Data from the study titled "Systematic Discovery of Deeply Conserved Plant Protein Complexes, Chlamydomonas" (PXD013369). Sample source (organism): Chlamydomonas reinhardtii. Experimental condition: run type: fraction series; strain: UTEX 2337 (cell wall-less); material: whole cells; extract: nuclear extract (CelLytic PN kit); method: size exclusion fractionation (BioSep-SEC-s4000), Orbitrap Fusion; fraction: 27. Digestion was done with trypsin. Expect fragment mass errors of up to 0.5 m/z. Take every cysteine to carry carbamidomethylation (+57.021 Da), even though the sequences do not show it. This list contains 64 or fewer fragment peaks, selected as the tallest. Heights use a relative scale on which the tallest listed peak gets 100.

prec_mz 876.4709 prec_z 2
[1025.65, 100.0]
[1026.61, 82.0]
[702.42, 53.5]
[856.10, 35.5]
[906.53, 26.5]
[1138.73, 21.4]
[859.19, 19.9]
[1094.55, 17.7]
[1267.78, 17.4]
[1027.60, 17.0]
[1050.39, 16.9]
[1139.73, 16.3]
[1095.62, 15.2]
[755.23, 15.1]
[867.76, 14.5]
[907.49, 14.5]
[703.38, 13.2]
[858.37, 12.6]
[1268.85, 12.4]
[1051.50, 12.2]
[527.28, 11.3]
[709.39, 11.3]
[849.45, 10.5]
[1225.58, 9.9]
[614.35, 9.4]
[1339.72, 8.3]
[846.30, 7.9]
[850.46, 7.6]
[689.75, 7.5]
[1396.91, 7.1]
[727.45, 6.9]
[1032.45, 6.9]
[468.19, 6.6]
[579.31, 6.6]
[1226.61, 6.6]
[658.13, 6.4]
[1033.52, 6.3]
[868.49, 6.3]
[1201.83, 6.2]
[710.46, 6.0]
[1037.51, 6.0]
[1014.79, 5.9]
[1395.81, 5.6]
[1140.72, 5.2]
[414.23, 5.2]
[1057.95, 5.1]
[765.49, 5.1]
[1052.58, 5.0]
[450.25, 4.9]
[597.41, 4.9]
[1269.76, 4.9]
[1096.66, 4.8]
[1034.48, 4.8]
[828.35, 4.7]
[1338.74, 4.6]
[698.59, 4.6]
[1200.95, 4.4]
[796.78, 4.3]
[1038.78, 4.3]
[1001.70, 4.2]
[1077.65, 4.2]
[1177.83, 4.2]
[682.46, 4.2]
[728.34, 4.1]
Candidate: GSVLQEIPYGYLEKR (90%)
Mods: none
Chemical formula: C80H126N20O24
Precursor mass error: +1.1 ppm
Matched intensity: 43%
Protein match: Low-CO2 inducible protein LCIC (LciC, Q75NZ1)
Position in protein: 365-379
Organism: Chlamydomonas reinhardtii
Observed mass: 1750.927 Da
Order not fixed by the main ion series: G1-V3, P8-Y9, G10-R15
Peak annotations: y8 (1025.65); y8 isotope (1026.61); y9 (1138.73); y10 (1267.78); y9 isotope (1139.73); y12++ (755.23); precursor-H2O++ (867.76); y10 isotope (1268.85); y4-H2O (527.28); b7-H2O (709.39); b6 (614.35); b7 (727.45); b5-NH3 (468.19); y11 (1395.81); y6 (765.49); b6-NH3 (597.41); y11++ (698.59); b7 isotope (728.34)